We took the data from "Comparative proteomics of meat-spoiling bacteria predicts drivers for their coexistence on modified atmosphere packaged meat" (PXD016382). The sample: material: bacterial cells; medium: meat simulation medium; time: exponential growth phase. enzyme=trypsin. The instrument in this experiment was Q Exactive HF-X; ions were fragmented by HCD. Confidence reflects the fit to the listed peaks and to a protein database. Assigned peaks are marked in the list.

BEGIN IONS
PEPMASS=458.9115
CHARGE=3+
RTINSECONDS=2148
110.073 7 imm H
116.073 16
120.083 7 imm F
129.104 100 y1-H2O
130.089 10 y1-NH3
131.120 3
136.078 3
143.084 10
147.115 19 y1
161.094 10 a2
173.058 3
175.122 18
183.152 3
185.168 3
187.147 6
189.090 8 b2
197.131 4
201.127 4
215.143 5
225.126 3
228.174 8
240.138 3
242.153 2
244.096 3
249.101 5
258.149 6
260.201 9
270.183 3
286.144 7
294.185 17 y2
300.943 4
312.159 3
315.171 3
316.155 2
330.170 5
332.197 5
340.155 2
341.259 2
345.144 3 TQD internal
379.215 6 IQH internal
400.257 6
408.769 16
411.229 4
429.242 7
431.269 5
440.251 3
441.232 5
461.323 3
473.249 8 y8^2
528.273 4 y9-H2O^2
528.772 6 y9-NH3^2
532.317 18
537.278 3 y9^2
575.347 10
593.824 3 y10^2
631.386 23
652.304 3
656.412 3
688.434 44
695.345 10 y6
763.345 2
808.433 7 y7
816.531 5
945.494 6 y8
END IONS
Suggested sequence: STIQHLGTQDFK
Match confidence: high, 99%
Competing matches: none
Modifications: none
Chemical formula: C60H95N17O20
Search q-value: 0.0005
Precursor neutral mass: 1373.713 Da
Order not fixed by the main ion series: S1-T2, G7-D10
Probable co-eluting peptide: VKIDTVIK, charge 2, m/z 458.30; its peaks: 228.174 = b2; 260.201 = y2; 341.259 = b3; 575.347 = y5; 656.412 = b6; 688.434 = y6; 816.531 = y7